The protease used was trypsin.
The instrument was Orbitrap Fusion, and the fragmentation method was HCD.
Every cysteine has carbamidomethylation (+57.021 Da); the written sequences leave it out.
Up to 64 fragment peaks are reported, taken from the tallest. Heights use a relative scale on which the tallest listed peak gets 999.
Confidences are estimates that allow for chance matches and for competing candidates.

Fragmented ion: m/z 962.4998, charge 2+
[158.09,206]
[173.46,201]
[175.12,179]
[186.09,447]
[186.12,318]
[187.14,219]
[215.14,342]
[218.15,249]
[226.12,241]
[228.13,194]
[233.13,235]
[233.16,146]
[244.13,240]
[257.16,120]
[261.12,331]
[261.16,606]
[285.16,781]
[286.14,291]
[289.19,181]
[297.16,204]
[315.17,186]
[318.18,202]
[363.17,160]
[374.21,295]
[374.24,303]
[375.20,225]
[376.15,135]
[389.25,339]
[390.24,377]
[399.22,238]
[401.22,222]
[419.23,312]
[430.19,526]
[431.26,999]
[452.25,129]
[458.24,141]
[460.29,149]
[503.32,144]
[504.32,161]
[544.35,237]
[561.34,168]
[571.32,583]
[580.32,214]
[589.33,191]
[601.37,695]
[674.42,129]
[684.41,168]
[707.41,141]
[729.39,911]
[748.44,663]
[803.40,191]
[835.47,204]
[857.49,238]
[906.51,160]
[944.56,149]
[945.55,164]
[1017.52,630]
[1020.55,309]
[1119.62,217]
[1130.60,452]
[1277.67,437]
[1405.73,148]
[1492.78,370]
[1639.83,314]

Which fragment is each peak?
y7 (729.39), b3 (285.16), y9 (1017.52), y10 (1130.60), b2 (186.09), y11 (1277.67), y3 (389.25), y14 (1639.83), internal GDL (286.14), internal PAG (226.12), y8 (857.49), a2 (158.09), internal AVF (318.18), y1 (175.12), internal FSQ (363.17), y12 (1405.73), a3 (257.16)

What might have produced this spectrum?
1. NAVFSQFICKPAGDLTR - 0.90

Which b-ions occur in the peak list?
b2 and b3.

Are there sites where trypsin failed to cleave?
It has none.

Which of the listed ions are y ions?
y1, y3, y7, y8, y9, y10, y11, y12 and y14.

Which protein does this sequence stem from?
ParB/Sulfiredoxin domain-containing protein (HMPREF0397_1791, D5RF06), residues 261 to 277.